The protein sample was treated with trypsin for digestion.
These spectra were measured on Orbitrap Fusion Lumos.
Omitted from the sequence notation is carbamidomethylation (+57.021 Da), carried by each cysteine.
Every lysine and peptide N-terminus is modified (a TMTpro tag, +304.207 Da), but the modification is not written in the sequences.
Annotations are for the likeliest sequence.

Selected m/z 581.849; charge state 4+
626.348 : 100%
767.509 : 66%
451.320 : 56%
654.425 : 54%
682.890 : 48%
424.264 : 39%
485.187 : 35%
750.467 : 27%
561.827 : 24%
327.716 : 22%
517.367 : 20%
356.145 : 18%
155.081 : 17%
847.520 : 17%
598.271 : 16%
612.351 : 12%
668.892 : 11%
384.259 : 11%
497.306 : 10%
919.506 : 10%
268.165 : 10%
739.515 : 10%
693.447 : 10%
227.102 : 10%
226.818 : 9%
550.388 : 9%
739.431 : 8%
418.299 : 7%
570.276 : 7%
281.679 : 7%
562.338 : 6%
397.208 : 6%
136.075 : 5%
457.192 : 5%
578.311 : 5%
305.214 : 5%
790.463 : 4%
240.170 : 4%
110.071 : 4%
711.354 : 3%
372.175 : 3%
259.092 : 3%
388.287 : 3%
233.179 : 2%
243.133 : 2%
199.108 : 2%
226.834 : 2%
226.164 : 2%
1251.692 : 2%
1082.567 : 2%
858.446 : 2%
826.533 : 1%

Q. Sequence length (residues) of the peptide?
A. The peptide has 15 residues.

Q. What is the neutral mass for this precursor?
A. Neutral mass = 4 × (m/z − 1.00728) = 2323.367 Da.

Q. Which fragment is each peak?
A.
mz,ion
451.320,y1 +K
226.164,y1^2+
693.447,y3 +LE
750.467,y4 +G
847.520,y5 +P
424.264,y5^2+
418.299,b1 +L
517.367,b2 +V
654.425,b3 +H
327.716,b3^2+
767.509,b4 +I
384.259,b4^2+
497.306,b6^2+ +PE
561.827,b7^2+ +E
1251.692,b8 +E
626.348,b8^2+
682.890,b9^2+ +L
739.431,b10^2+ +L
281.679,y2-18^2+
739.515,a4
155.081,PG internal
199.108,PE-28 internal
227.102,PE internal
243.133,EL internal
259.092,EE internal
268.165,LPG internal
356.145,PEE internal
372.175,EEL internal
397.208,PGLE internal
485.187,PEEE internal
598.271,PEEEL internal
711.354,PEEELL internal
110.071,Imm-H
305.214,cleaved tag

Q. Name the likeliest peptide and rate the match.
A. LVHIPEEELLPGLEK (0.99)
Further peaks fit a co-eluting peptide: TGDIVEYLVK (3+, m/z 582.35): y2 550.388, b3 578.311, b5 790.463, y4 826.533, b6 919.506, b7 1082.567